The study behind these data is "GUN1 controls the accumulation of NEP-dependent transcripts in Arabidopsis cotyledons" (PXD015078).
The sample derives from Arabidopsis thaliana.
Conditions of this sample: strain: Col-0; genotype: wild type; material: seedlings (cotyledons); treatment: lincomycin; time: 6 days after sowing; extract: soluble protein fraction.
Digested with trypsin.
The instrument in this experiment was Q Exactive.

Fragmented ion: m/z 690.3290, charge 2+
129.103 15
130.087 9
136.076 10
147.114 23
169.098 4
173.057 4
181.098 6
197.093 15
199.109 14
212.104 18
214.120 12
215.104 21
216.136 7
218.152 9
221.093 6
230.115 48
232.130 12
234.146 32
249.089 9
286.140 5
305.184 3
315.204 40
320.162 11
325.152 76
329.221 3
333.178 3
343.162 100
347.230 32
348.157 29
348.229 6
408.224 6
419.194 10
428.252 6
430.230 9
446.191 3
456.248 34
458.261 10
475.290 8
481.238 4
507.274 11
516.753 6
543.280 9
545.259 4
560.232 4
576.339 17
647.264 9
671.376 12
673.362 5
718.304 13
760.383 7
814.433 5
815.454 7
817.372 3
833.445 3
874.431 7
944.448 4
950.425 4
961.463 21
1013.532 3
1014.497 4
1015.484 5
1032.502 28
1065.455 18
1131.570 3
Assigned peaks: y1 at 147.114; y2 at 218.152; y3 at 315.204; y4 at 430.230; y5 at 545.259; y7 at 760.383; y8 at 874.431; y9 at 961.463; y9^2 at 481.238; y10 at 1032.502; y10^2 at 516.753; y11 at 1131.570; b2 at 249.089; b3 at 348.157; b4 at 419.194; b9 at 950.425; b10 at 1065.455; y1-H2O at 129.103; y1-NH3 at 130.087; y10-H2O at 1014.497; a2 at 221.093; a3 at 320.162; int. SKDD at 446.191; immonium Y at 136.076
Proposed sequence: (+27.99)-GYVASNSKDDPAK - 0.85
Theoretical neutral mass: 1378.6365 Da; Precursor error: +5.1 ppm; Backbone bonds with an ion: 10 of 12; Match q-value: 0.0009; Order not shown by the fragments: G1-Y2, S7-K8